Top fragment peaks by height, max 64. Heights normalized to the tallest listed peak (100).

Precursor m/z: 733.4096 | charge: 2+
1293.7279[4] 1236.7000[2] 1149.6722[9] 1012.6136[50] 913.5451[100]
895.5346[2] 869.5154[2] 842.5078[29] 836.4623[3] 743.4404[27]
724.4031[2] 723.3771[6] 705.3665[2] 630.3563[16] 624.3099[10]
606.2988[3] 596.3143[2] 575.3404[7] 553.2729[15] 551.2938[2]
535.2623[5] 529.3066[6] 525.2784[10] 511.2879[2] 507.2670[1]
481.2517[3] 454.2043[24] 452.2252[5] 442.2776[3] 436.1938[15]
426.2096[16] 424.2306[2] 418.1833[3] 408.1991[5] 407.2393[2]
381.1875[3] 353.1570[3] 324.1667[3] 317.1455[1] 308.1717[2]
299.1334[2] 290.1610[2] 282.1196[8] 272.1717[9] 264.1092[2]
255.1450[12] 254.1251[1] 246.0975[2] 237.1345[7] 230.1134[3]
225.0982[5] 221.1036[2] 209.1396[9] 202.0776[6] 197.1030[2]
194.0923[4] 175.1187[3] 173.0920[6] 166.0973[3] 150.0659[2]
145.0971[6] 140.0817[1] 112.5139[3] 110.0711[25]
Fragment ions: 913.5451 is y9; 1012.6136 is y10; 842.5078 is y8; 743.4404 is y7; 110.0711 is imm. H; 454.2043 is b5; 426.2096 is a5; 630.3563 is y6; 553.2729 is b6; 436.1938 is b5-H2O; 255.1450 is y2-NH3; 525.2784 is a6; 624.3099 is b7; 272.1717 is y2; 1149.6722 is y11; 209.1396 is int(HV-CO); 282.1196 is int(GSH); 237.1345 is int(HV); 575.3404 is y11 2+; 723.3771 is b8; 145.0971 is a2; 529.3066 is y5; 173.0920 is b2; 225.0982 is int(SH); 535.2623 is b6-H2O; 1293.7279 is y13; 230.1134 is b3; 324.1667 is int(SHV); 175.1187 is y1; 381.1875 is int(GSHV); 606.2988 is b7-H2O; 442.2776 is y4; 836.4623 is b9; 353.1570 is int(AGSH); 724.4031 is prec-H2O 2+; 264.1092 is int(GSH-H2O); 596.3143 is a7; 308.1717 is int(HVA); 299.1334 is b4-H2O; 895.5346 is y9-H2O; 705.3665 is b8-H2O; 197.1030 is int(SH-CO); 1236.7000 is y12; 407.2393 is int(HVAV); 317.1455 is b4
Possible sequences:
1. TAGSHVAVITSGIPR 99%
PTMs: none
Theoretical neutral mass: 1464.8049 Da
Mass error: -0.2 ppm
Explained intensity: 91%
Backbone bonds with an ion: 12 of 14
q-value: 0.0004
Observed mass: 1464.805 Da

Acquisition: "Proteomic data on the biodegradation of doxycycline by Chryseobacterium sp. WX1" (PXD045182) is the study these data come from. The biological material was derived from Chryseobacterium sp. P567. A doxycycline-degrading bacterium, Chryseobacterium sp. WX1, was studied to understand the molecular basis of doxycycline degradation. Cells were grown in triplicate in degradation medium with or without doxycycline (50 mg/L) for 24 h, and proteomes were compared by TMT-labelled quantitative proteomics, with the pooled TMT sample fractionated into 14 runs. The sample: strain: WX1; material: cells; time: 24 h; medium: doxycycline degradation medium. Peptides were generated by digestion with trypsin. The instrument was Orbitrap Exploris 480, and the fragmentation method was HCD.